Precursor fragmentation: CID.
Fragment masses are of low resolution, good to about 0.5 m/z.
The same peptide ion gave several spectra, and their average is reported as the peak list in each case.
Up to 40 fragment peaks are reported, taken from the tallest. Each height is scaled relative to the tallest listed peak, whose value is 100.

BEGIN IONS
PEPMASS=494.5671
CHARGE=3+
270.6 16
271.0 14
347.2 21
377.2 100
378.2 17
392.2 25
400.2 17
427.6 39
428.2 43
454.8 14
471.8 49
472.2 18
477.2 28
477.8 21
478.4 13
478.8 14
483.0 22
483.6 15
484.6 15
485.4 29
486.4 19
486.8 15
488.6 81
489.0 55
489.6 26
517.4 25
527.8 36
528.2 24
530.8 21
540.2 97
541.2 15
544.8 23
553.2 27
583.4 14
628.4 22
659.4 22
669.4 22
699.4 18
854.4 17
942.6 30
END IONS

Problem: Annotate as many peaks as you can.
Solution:
mz,ion
377.2,y3 +SDR
540.2,y4 +Y
669.4,y5 +E
392.2,y6^2 +N
854.4,y7 +A
427.6,y7^2
477.2,y8^2 +V
527.8,y9^2 +T
628.4,b7
699.4,b8 +A
942.6,b10 +NE
471.8,b10^2
553.2,b11^2 +Y
488.6,precursor-18^3
378.2,y3 13C
541.2,y4 13C

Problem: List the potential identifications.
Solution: AGGIETVANEYSDR (99%)

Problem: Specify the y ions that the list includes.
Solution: y3, y4, y5, y6, y7, y8 and y9.

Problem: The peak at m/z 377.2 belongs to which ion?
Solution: That's y3 at m/z 377.2, in other words the last 3 residues (SDR), charge 1+.

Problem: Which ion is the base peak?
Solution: For m/z 377.2, the assignment is y3: the last 3 residues (SDR), charge 1+.